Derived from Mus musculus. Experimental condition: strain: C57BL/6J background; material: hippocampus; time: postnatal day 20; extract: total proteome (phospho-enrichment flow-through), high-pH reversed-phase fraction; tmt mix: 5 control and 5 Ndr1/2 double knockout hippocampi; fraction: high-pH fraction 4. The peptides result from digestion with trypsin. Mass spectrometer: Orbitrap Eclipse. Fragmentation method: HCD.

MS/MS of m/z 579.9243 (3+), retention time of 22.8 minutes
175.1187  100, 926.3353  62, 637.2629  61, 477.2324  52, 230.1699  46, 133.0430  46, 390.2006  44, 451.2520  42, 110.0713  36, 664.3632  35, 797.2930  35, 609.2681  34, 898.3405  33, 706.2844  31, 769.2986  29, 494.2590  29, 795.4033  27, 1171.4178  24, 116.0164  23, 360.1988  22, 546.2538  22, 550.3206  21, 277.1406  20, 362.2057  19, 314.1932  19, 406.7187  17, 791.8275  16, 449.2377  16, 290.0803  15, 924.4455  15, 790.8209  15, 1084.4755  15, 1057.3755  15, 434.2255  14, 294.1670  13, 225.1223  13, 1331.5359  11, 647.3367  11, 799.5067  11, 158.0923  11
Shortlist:
1. [TMT6plex]-C[Carbamidomethyl]SC[Carbamidomethyl]C[Carbamidomethyl]EMNVHRR	99%
Formula: C63[13C]4H113N24[15N]O21S4 | Theoretical neutral mass: 1736.7530 Da | Error: -1.1 ppm | Backbone bonds with an ion: 8 of 10 | Protein match: Protein kinase C gamma type (Prkcg, P63318) | Protein positions: 131-141 | Species: Mus musculus | Neutral mass: 1736.751 Da | Residues the ladder does not order: V8-R10
Fragment assignments:
110.0713 immonium H
133.0430 immonium C(cam)
158.0923 y1-NH3
175.1187 y1
230.1699 whole tag
290.0803 int(C[Carbamidomethyl]E)
294.1670 int(HR)
314.1932 y2-NH3
362.2057 a1
390.2006 b1
406.7187 y6++
449.2377 a2
451.2520 y3-NH3
477.2324 b2
550.3206 y4-NH3
609.2681 a3
637.2629 b3
664.3632 y5-NH3
769.2986 a4
795.4033 y6-NH3
797.2930 b4
898.3405 a5
924.4455 y7-NH3
926.3353 b5
1057.3755 b6
1084.4755 y8-NH3
1171.4178 b7
1331.5359 y10-NH3